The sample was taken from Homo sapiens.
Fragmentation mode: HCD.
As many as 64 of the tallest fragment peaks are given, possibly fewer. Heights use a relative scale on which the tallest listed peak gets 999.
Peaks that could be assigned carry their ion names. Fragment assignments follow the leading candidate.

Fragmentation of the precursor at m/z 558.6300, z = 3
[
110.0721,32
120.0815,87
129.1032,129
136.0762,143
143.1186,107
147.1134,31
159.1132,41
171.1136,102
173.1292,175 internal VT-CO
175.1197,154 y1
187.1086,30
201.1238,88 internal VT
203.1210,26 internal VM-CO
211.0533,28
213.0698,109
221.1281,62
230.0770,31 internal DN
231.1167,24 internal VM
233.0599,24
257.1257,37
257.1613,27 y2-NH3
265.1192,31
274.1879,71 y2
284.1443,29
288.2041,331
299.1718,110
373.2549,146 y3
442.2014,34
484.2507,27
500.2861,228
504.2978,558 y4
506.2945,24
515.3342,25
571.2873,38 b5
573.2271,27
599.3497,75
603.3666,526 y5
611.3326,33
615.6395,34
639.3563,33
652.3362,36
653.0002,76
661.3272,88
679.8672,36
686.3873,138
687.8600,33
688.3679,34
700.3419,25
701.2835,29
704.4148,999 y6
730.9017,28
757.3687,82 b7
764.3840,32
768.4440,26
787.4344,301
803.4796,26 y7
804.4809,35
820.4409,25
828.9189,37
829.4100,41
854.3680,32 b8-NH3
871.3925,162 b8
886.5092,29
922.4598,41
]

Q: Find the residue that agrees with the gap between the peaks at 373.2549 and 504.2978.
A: The separation is 131.0429, consistent with methionine (M) at residue mass 131.0405.

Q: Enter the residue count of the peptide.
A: A total of 15 residues.

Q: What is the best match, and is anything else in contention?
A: (+43.01)-VQRGSADNVTVMVVR
Chance of being right: 99%

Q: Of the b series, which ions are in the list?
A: b5, b7 and b8.